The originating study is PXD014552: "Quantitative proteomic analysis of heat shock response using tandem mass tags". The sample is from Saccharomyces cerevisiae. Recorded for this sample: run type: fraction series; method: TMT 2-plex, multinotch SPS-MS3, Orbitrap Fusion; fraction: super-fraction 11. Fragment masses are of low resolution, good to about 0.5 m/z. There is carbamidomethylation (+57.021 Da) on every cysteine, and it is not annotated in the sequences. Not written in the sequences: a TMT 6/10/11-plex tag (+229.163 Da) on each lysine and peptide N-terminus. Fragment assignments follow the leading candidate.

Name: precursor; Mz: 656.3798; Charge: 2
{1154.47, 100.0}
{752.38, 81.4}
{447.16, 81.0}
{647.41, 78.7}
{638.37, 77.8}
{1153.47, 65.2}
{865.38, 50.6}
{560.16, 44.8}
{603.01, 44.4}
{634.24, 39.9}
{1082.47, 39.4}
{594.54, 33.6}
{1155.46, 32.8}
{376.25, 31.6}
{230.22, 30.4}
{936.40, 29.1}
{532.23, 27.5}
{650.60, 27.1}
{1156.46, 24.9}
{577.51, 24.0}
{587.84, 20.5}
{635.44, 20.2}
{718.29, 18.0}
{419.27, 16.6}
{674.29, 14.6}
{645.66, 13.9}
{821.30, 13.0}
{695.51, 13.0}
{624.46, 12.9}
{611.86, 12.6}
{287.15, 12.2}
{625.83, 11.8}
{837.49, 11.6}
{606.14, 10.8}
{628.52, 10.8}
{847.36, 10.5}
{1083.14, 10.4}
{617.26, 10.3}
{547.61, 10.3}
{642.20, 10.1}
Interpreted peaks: y1 376.25 | y4 695.51 | y5 752.38 | b1 287.15 | b3 560.16 | b4 617.26 | b5 718.29 | b7 936.40 | b6-18 847.36 | a2 419.27 | a3 532.23 | b2 or y2 447.16 | y6 or b6 865.38 | p-18^2 647.41
Best match: GCIGTFAK
Conf.: very strong
PTMs: only the fixed ones
Calculated monoisotopic mass: 1310.7422 Da
Precursor error: +2.1 ppm
Share of listed intensity explained: 41%
Backbone bonds with an ion: 5 of 7
Protein match: Uncharacterized protein YOR289W (YOR289W, Q12012)
Position in protein: 94-101
Protein's organism: Saccharomyces cerevisiae
Precursor neutral mass: 1310.745 Da